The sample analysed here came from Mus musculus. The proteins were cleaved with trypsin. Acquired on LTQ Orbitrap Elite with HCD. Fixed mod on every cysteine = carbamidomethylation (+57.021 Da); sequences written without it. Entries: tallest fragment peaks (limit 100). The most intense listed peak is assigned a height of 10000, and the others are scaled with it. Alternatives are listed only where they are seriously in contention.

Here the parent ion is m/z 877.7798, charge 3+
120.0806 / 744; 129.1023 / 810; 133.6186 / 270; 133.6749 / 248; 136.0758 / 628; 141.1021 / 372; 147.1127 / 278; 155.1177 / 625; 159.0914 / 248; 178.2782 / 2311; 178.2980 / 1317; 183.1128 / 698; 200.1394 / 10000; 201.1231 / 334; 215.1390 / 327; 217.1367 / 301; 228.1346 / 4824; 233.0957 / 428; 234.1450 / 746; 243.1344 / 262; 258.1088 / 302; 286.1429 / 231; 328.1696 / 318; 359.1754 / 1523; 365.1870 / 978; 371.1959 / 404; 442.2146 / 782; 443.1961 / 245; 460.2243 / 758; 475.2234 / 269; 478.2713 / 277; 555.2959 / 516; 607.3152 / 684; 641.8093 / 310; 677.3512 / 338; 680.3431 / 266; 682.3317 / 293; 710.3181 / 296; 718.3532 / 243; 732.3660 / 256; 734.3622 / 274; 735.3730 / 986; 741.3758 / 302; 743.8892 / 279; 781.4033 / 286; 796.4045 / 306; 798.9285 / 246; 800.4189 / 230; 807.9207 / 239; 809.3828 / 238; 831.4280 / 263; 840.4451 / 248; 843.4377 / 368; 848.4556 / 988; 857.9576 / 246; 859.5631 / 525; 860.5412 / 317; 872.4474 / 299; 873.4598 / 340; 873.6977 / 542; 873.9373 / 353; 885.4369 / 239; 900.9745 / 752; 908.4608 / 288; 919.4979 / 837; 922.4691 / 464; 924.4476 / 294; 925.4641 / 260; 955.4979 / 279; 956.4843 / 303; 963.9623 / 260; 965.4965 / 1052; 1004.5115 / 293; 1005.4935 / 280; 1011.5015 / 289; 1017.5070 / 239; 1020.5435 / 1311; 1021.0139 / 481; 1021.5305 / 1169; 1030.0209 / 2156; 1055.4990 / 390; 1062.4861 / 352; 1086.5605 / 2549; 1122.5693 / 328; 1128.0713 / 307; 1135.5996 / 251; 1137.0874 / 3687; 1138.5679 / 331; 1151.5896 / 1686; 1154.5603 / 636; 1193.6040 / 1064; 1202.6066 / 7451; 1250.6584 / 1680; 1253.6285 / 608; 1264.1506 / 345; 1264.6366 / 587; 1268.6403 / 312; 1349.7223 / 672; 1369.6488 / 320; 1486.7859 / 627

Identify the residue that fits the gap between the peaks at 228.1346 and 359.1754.
Measured gap 131.0408 versus residue mass 131.0405: a match to methionine (M).

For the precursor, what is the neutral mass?
Subtract 1.00728 from the m/z and multiply the result by 3: 2630.318 Da.

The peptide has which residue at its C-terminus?
K, that is, lysine.

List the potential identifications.
NIMTLEESVQHVVMTAIQELMSK, probability 0.99

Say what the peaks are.
129.1023 y1-H2O
147.1127 y1
200.1394 a2
215.1390 internal TL
228.1346 b2
233.0957 internal MT
234.1450 y2
243.1344 internal LE
258.1088 internal QE
359.1754 b3
365.1870 y3
371.1959 internal IQE
442.2146 b4-H2O
443.1961 b4-NH3
460.2243 b4
475.2234 internal MTLE
478.2713 y4
555.2959 b5-H2O
607.3152 y5
641.8093 b11++
682.3317 b12-H2O++
718.3532 y6-NH3
732.3660 b13-NH3++
735.3730 y6
743.8892 y13++
798.9285 y14-H2O++
807.9207 y14++
831.4280 y7-NH3
848.4556 y7
900.9745 y16++
919.4979 y8
956.4843 y17-H2O++
965.4965 y17++
1004.5115 b18-NH3++
1017.5070 b9
1020.5435 y9
1021.0139 y18-H2O++
1030.0209 y18++
1086.5605 y19++
1128.0713 y20-H2O++
1137.0874 y20++
1151.5896 y10
1193.6040 y21-H2O++
1202.6066 y21++
1250.6584 y11
1349.7223 y12
1486.7859 y13

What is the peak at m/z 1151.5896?
m/z 1151.5896: y10, the last 10 residues (MTAIQELMSK), charge 1+.

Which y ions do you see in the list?
y1, y2, y3, y4, y5, y6, y7, y8, y9, y10, y11, y12, y13, y14, y16, y17, y18, y19, y20 and y21.

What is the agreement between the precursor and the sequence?
By calculation the m/z is 877.7779, which means an error of +2.2 ppm.